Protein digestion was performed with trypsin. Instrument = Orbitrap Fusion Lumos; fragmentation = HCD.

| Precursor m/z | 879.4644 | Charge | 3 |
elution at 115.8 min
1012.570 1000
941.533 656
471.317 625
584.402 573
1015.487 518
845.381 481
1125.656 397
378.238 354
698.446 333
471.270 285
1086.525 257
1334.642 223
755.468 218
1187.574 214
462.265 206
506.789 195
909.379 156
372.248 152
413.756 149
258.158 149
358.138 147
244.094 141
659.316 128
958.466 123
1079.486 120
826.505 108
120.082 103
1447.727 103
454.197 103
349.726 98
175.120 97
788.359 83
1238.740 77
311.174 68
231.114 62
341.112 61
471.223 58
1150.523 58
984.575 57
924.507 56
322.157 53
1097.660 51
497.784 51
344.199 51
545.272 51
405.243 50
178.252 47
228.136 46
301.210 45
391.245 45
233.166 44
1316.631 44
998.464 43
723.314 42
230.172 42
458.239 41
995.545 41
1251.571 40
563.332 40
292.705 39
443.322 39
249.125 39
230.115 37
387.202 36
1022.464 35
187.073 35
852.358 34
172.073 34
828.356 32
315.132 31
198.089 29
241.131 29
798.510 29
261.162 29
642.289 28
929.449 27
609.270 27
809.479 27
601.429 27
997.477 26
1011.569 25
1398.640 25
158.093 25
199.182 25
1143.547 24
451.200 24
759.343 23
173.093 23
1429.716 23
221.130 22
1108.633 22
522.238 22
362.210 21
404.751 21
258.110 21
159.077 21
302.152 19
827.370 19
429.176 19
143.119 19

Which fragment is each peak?
120.082 (imm(F)) | 158.093 (y1-NH3) | 159.077 (internal SA) | 172.073 (internal NG) | 173.093 (internal TA) | 175.120 (y1) | 187.073 (internal AD) | 221.130 (internal FT-CO) | 228.136 (internal LN) | 230.115 (internal TAG) | 230.172 (tag ion) | 231.114 (internal FT-H2O) | 233.166 (internal IF-CO) | 244.094 (internal EN) | 249.125 (internal FT) | 258.110 (internal ADA) | 258.158 (y2-CH4SO) | 261.162 (internal IF) | 301.210 (b1) | 315.132 (internal GADA) | 322.157 (y2) | 344.199 (internal IFT-H2O) | 358.138 (internal NGAD) | 362.210 (internal IFT) | 372.248 (b2) | 387.202 (y3-CH4SO) | 443.322 (a3) | 451.200 (y3) | 458.239 (y4-CH4SO) | 471.317 (b3) | 522.238 (y4) | 545.272 (y5-CH4SO) | 584.402 (b4) | 609.270 (y5) | 659.316 (y6-CH4SO) | 698.446 (b5) | 723.314 (y6) | 755.468 (b6) | 788.359 (y7-CH4SO) | 798.510 (a7) | 809.479 (b7-NH3) | 826.505 (b7) | 845.381 (y8-CH4SO) | 852.358 (y7) | 909.379 (y8) | 924.507 (b8-NH3) | 941.533 (b8) | 958.466 (y9-CH4SO) | 984.575 (a9) | 995.545 (b9-NH3) | 1012.570 (b9) | 1015.487 (y10-CH4SO) | 1022.464 (y9) | 1079.486 (y10) | 1086.525 (y11-CH4SO) | 1097.660 (a10) | 1108.633 (b10-NH3) | 1125.656 (b10) | 1150.523 (y11) | 1187.574 (y12-CH4SO) | 1238.740 (b11) | 1251.571 (y12) | 1334.642 (y13-CH4SO) | 1398.640 (y13) | 1447.727 (y14-CH4SO)

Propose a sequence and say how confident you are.
[TMT6plex]-AAVLNGADAIIFTAGLGENSAEM[Oxidation]R
Chance of being right: 99%

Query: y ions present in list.
y1, y2, y3, y4, y5, y6, y7, y8, y9, y10, y11, y12 and y13.

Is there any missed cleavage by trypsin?
None present.

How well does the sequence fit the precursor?
Using the theoretical m/z of 879.4566, one obtains an error of +8.9 ppm.

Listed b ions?
b1, b2, b3, b4, b5, b6, b7, b8, b9, b10 and b11.